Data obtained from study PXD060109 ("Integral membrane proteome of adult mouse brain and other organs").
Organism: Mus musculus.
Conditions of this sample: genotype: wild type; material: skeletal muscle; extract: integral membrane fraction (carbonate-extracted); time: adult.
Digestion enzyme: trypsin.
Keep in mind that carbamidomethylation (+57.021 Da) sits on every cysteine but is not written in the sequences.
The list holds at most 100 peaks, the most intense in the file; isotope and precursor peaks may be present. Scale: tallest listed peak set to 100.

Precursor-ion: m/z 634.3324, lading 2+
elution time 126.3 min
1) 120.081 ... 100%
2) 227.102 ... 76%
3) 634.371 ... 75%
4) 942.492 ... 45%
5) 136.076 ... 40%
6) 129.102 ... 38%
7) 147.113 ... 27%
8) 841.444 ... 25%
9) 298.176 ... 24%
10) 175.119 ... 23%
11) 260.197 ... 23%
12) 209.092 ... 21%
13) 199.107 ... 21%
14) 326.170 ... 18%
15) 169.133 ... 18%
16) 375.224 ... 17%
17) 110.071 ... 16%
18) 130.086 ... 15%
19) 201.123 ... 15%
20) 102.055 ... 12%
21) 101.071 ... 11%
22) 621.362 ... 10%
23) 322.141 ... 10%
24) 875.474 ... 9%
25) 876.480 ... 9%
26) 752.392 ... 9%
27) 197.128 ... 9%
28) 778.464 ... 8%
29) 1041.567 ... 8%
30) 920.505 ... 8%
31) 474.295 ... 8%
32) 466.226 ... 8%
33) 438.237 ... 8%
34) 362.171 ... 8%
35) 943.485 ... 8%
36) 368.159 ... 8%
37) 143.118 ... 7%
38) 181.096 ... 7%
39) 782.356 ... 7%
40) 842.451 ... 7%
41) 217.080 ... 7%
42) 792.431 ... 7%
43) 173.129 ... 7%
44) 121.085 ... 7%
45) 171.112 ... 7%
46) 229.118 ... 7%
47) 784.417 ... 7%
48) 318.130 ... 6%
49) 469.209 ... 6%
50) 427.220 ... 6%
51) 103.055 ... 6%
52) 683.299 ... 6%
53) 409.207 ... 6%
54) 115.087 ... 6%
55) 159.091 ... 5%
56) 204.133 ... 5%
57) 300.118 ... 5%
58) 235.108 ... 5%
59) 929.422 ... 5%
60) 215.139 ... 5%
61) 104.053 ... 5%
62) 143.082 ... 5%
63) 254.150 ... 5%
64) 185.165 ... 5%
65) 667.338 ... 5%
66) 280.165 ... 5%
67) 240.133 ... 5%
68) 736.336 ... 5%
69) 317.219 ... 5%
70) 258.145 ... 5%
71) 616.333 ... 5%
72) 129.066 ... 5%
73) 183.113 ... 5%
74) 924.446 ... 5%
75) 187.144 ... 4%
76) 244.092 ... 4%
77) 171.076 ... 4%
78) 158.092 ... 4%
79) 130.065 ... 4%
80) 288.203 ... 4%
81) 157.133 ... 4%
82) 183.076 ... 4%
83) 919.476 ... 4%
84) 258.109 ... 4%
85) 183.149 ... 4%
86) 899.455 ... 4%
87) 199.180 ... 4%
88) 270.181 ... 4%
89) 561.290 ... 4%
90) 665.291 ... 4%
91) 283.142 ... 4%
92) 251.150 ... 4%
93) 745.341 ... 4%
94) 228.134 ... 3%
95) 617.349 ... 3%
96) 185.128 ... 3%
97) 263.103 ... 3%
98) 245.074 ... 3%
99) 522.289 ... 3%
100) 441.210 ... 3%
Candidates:
* [Formyl]-TPVTGYFVDLK | 85%
Elemental formula: C60H90N12O18
Theoretical neutral mass: 1266.6496 Da
Precursor error: +0.5 ppm
Intensity explained: 61%
Bonds covered: 9 of 10
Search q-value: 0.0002
Species: Mus musculus
Observed mass: 1266.650 Da
Stretches of unproven order: T1-P2
Fragment annotation: 102.06 a1, 120.08 imm F, 121.09 imm F isotope, 129.10 y1-H2O, 130.09 y1-NH3, 136.08 imm Y, 147.11 y1, 169.13 PV-CO internal, 173.13 VT-CO internal, 183.11 VT-H2O internal, 197.13 PV internal, 199.11 a2, 201.12 VT internal, 209.09 b2-H2O, 227.10 b2, 229.12 DL internal, 240.13 VTG-H2O internal, 258.15 VTG internal, 260.20 y2, 298.18 a3, 322.14 TGY internal, 326.17 b3, 362.17 FVD internal, 368.16 GYF internal, 375.22 y3, 409.21 b4-H2O, 427.22 b4, 466.23 b5-H2O, 469.21 TGYF internal, 474.30 y4, 621.36 y5, 784.42 y6, 841.44 y7, 842.45 y7 isotope, 942.49 y8, 1041.57 y9